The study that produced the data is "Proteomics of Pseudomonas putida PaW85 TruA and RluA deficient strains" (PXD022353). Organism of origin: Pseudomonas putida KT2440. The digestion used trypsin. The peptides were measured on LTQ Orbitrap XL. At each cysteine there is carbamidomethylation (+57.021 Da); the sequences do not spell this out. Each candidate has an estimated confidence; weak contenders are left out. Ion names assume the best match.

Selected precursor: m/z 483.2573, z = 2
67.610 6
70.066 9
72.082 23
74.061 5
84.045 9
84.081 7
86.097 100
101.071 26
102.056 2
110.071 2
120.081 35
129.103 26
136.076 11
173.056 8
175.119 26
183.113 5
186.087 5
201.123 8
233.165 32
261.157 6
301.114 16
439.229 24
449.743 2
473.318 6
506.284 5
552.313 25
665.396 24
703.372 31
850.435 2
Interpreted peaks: y1 +R = 175.119, y3 +YT = 439.229, y4 +I = 552.313, y5 +L = 665.396, b2 +DG = 173.056, b3 +Q = 301.114, internal GQ = 186.087, imm T = 74.061, imm Q-NH3 = 84.045, imm L/I = 86.097, imm Q = 101.071, imm Y = 136.076
Sequence: DGQLIYTR
Est. probability: 99%
Modifications: none | Elemental formula: C42H68N12O14 | Calculated mass: 964.4978 Da | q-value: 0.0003 | Organism: Pseudomonas putida | Stretches of unproven order: D1-G2, Y6-T7